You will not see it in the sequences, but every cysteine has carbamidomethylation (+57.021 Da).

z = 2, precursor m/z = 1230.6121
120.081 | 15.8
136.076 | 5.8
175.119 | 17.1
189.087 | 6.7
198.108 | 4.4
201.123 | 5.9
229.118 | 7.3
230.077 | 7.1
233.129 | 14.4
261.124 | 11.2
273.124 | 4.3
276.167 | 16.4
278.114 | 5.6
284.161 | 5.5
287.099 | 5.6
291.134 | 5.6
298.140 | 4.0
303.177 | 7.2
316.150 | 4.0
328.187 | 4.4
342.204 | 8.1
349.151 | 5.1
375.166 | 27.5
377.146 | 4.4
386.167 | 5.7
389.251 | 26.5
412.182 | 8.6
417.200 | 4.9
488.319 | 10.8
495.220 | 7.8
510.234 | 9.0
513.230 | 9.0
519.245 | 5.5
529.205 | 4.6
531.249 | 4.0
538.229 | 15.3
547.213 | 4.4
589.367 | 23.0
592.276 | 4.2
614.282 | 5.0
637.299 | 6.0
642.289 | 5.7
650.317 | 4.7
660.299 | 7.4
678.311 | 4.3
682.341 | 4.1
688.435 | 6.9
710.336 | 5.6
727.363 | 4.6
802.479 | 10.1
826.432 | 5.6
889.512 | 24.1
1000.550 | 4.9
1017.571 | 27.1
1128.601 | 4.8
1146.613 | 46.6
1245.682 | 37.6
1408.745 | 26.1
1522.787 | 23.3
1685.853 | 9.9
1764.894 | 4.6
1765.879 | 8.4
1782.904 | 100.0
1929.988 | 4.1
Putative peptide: TSLDGGFPYNYVEQSNVTVITR, 0.99
Elemental formula: C109H166N28O37; Monoisotopic mass: 2459.1969 Da; From protein: Uncharacterized protein (TDE_2439, Q73JP3); Protein positions: 107-128; Taxon: Treponema denticola; Observed mass: 2459.210 Da; Order not shown by the fragments: T1-S2, L3-D4
Fragment assignments: 175.119 -> y1+, 276.167 -> y2+, 389.251 -> y3+, 488.319 -> y4+, 589.367 -> y5+, 688.435 -> y6+, 802.479 -> y7+, 889.512 -> y8+, 1017.571 -> y9+, 1146.613 -> y10+, 1245.682 -> y11+, 1408.745 -> y12+, 1522.787 -> y13+, 1685.853 -> y14+, 1782.904 -> y15+, 1929.988 -> y16+, 189.087 -> b2+, 417.200 -> b4+, 678.311 -> b7+, 1000.550 -> y9-NH3+, 1128.601 -> y10-H2O+, 1764.894 -> y15-H2O+, 1765.879 -> y15-NH3+, 284.161 -> b3-H2O+, 513.230 -> b6-H2O+, 660.299 -> b7-H2O+, 650.317 -> a7+, 201.123 -> internal SL, 229.118 -> internal LD, 230.077 -> internal DGG, 233.129 -> internal PY-CO, 261.124 -> internal PY, 278.114 -> internal YN, 298.140 -> internal SLD-H2O, 316.150 -> internal SLD, 375.166 -> internal PYN, 377.146 -> internal DGGF, 538.229 -> internal PYNY, 637.299 -> internal PYNYV, 120.081 -> F immonium, 136.076 -> Y immonium

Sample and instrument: Organism: Treponema denticola ATCC 35405. Sample conditions: strain: ATCC 35405. Peptides were produced with trypsin as the protease. The instrument was Q Exactive, and the fragmentation method was HCD.